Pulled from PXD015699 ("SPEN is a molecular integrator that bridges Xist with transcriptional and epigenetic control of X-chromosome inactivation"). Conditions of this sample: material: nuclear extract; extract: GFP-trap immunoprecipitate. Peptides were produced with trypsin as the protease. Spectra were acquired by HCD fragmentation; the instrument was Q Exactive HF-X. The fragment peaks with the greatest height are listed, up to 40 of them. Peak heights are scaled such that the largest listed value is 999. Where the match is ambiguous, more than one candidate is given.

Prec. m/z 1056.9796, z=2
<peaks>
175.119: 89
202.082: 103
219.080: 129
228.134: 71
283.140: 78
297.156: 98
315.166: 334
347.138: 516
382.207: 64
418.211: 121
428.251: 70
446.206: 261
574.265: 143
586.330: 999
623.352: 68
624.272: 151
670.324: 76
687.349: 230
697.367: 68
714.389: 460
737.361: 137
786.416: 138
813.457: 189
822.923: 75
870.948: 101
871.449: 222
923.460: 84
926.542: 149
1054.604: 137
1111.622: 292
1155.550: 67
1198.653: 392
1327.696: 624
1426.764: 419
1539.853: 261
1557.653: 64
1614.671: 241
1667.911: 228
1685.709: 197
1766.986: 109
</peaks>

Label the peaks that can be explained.
175.119: y1 | 202.082: b2 | 297.156: b3-H2O | 315.166: b3 | 428.251: b4 | 624.272: y6 | 737.361: y7 | 923.460: y9 | 1155.550: y11 | 1557.653: y15 | 1614.671: y16 | 1685.709: y17

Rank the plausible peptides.
NSLLAGGDDDTMSVISGMSSR
Conf.: confident, 99%
Other possibilities: none in contention

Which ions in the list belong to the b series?
b2, b3 and b4.

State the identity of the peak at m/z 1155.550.
m/z 1155.550 corresponds to y11, i.e. the last 11 residues (TMSVISGMSSR), charge 1+.

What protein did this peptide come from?
Cohesin subunit SA-2 (Stag2, O35638), residues 1046 to 1066.